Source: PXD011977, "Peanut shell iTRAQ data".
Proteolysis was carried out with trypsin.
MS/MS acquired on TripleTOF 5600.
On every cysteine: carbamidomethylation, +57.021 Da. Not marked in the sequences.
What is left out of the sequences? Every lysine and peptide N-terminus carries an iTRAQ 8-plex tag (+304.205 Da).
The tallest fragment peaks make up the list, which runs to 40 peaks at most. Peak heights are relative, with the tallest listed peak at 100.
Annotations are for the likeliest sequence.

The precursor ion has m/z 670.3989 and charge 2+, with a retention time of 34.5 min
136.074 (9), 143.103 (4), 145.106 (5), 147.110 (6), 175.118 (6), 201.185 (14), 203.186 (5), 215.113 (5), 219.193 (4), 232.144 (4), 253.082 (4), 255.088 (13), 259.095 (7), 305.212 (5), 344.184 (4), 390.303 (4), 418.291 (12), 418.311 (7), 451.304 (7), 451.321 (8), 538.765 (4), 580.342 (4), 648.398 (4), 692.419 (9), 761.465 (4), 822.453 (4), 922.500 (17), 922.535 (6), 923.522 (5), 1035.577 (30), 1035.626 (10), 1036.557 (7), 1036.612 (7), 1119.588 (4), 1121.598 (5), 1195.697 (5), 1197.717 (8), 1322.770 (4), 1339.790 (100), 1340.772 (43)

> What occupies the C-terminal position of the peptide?
It is arginine (R).

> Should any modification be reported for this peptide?
Negative.

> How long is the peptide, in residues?
9 residues long.

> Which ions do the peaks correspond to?
1339.790 is precursor, 922.500 is y(8), 418.291 is b(1), 136.074 is imm Y, 692.419 is y(6), 175.118 is y(1), 305.212 is whole tag, 215.113 is y(2)-NH3, 648.398 is b(3), 761.465 is b(4), 390.303 is a(1), 232.144 is y(2)

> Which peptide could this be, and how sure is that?
LTELYALGR
Estimated probability: 98%

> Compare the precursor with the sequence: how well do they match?
Calculated m/z 670.3980 implies an error of +1.4 ppm.